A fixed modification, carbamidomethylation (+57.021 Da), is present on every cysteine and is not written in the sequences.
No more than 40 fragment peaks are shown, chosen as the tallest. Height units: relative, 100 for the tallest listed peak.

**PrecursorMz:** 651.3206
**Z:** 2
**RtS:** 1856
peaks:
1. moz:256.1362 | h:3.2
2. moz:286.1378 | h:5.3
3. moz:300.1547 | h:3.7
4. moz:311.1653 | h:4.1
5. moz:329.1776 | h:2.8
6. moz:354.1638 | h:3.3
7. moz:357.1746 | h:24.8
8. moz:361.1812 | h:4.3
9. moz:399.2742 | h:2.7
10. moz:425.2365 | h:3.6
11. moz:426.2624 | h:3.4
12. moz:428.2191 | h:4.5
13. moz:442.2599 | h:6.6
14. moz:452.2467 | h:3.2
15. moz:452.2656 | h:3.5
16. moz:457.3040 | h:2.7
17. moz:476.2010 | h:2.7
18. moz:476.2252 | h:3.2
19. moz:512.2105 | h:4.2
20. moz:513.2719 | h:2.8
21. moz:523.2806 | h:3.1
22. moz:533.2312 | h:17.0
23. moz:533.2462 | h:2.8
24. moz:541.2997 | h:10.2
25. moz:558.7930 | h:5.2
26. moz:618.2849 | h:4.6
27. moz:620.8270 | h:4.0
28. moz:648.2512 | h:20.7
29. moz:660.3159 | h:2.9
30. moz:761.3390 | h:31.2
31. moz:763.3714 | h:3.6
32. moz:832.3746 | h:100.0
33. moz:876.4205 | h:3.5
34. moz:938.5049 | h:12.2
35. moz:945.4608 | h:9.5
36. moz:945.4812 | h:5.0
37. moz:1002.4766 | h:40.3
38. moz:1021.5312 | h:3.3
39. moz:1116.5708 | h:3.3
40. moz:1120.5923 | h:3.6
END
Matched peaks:
y3: 361.1812
y4: 476.2010
y5: 533.2312
y6: 648.2512
y7: 761.3390
y8: 832.3746
y9: 945.4608
y10: 1002.4766
b3: 300.1547
b4: 357.1746
b6: 541.2997
b5-H2O: 452.2467
b6-H2O: 523.2806
a4: 329.1776
int DIG: 286.1378
Assignment: ADIGIALDGDADR
How sure: 99%
PTMs: none
Error: +0.6 ppm
Intensity explained: 73%
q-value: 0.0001
Source protein: Phosphoglucosamine mutase (glmM, B8GXK7)
Location: 238-250
Observed mass: 1300.627 Da
Residues the ladder does not order: A1-I3, A11-R13

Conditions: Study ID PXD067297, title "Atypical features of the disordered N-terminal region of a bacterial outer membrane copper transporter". This one is from Caulobacter vibrioides NA1000. Sample conditions: strain: NA1000; medium: PYE. Proteins were digested with trypsin. The instrument was timsTOF Pro.